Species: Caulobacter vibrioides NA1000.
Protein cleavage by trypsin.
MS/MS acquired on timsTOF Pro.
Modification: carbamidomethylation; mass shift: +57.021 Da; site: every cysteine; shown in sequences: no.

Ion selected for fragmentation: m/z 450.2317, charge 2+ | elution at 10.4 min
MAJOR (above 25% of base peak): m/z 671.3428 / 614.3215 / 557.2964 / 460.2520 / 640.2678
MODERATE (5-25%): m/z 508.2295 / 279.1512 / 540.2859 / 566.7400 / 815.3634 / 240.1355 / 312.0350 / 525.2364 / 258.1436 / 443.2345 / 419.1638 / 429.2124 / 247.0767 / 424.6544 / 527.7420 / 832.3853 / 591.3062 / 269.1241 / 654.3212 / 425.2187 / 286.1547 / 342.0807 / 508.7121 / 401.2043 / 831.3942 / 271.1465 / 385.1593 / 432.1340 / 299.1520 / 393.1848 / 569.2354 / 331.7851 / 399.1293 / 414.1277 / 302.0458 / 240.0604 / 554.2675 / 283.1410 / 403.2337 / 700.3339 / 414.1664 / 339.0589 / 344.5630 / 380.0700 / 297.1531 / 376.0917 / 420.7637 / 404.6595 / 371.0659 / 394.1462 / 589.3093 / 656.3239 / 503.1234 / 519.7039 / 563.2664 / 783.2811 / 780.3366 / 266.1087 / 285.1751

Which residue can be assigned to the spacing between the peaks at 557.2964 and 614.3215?
The two peaks differ by 57.0251; this matches glycine (G), residue mass 57.0215.

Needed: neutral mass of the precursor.
The neutral mass is 898.449 Da, from (m/z − 1.00728) × 2.

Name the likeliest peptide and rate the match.
EVGGPGQQK
Confidence: 99%

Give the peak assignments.
258.1436: a3; 269.1241: GGPG internal; 279.1512: y5^2; 299.1520: y6-NH3^2; 403.2337: y3; 460.2520: y4; 540.2859: y5-NH3; 557.2964: y5; 614.3215: y6; 654.3212: y7-NH3; 671.3428: y7

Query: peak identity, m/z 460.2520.
m/z 460.2520 is due to y4, that is, the last 4 residues (GQQK), charge 1+.

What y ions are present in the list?
y3, y4, y5, y6 and y7.

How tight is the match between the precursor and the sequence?
The computed m/z is 450.2327; the error is therefore -2.2 ppm.

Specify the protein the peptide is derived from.
Molybdopterin-synthase adenylyltransferase (moeB, A0A0H3CDC0), residues 19 to 27.